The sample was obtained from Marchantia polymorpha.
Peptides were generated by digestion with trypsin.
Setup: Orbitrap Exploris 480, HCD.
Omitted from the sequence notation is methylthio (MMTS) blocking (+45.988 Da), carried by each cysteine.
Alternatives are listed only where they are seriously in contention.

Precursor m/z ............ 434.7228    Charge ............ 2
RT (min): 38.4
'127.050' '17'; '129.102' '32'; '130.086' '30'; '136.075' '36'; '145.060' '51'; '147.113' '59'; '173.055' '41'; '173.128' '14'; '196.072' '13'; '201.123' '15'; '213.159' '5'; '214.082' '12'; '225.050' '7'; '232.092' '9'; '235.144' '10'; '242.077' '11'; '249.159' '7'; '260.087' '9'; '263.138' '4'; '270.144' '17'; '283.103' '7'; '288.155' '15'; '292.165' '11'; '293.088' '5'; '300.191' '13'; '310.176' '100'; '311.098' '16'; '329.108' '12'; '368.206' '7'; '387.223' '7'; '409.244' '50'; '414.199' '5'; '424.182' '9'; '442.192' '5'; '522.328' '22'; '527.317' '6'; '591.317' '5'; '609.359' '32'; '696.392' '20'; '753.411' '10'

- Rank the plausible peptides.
  DGSSIVYK
Assignment confidence: very high

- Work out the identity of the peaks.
  129.102 y1-H2O | 130.086 y1-NH3 | 136.075 imm Y | 145.060 a2 | 147.113 y1 | 173.055 b2 | 173.128 internal SI-CO | 201.123 internal SI | 213.159 internal IV | 232.092 a3 | 235.144 internal VY-CO | 242.077 b3-H2O | 260.087 b3 | 263.138 internal VY | 270.144 internal SSI-H2O | 288.155 internal SSI | 292.165 y2-H2O | 300.191 internal SIV | 310.176 y2 | 329.108 b4-H2O | 368.206 y7-H2O²⁺ | 387.223 internal SSIV | 409.244 y3 | 442.192 b5-H2O | 522.328 y4 | 609.359 y5 | 696.392 y6 | 753.411 y7

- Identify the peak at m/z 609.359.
  The peak at m/z 609.359 comes from y5, that is, the last 5 residues (SIVYK), charge 1+.